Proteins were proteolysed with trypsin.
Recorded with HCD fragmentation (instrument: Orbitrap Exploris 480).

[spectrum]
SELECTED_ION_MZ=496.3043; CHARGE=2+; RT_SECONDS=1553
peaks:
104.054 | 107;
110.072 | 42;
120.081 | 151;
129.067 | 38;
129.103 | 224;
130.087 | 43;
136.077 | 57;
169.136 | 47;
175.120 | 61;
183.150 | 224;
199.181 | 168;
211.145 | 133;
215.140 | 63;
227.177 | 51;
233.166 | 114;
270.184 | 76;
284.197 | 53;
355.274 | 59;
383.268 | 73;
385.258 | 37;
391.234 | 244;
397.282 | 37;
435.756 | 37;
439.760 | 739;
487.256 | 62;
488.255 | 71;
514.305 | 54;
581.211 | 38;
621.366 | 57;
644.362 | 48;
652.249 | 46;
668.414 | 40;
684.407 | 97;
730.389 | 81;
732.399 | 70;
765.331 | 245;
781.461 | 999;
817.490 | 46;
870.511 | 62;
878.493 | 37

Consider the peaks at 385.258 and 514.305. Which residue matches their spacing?
The spacing comes out at 129.047. That corresponds to glutamate (E), residue mass 129.043.

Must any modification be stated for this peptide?
Nope.

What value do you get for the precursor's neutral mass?
Neutral mass: 990.594 Da; formula: (m/z − 1.00728) × 2.

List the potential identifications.
LPPGLELPR [high, 99%]

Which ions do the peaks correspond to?
y1 = 175.12 | y3 = 385.26 | y4 = 514.31 | y6 = 684.41 | y7 = 781.46 | y7 2+ = 391.23 | y8 2+ = 439.76 | b2 = 211.15 | b8 = 817.49 | a2 = 183.15

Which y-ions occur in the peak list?
y1, y3, y4, y6, y7 and y8.

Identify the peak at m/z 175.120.
The peak at m/z 175.120 is the ion y1, which here means the last residue (R), charge 1+.